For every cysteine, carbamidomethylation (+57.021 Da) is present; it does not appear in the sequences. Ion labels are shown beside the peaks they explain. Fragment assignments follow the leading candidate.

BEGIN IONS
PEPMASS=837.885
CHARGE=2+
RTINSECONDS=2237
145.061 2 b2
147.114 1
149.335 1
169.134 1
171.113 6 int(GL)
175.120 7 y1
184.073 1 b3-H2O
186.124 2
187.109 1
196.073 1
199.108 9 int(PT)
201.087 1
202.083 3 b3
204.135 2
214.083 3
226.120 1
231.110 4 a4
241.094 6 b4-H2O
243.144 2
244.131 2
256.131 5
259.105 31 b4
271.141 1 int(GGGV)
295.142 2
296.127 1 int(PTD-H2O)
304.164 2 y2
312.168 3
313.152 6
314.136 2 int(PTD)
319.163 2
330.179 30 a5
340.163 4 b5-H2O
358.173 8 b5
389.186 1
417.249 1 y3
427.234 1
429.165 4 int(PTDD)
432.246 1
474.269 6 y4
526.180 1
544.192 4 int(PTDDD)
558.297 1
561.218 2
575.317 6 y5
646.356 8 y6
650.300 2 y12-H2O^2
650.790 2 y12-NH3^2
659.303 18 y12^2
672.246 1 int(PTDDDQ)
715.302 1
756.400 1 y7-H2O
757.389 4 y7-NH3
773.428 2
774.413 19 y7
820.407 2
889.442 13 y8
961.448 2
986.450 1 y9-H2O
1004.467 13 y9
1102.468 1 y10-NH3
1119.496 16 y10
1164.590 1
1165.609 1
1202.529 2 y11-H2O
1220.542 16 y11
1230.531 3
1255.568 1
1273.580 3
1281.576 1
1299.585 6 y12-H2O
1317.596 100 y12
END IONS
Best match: SGGGVPTDDDQATGLER (0.99)
Mods: none | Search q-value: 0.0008 | Protein: Cytochrome c oxidase subunit 5B, mitochondrial (LOC113937506, A0A6J2FF90) | Termini: one end was not made by the enzyme | Order not shown by the fragments: S1-G2

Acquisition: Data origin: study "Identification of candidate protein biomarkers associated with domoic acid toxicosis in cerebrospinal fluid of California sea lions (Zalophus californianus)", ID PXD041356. Sampled organism(s): Zalophus californianus. Proteomics of cerebrospinal fluid from stranded California sea lions to find candidate biomarkers of domoic acid toxicosis. Animals were grouped as acute toxicosis (n=8), chronic toxicosis (n=19) or no toxicosis (n=13), with 40 post-mortem CSF samples analysed label-free. The sample: material: cerebrospinal fluid; setting: stranded animals in rehabilitation, collected post-mortem. The protease used was trypsin. MS/MS acquired on Orbitrap Fusion Lumos.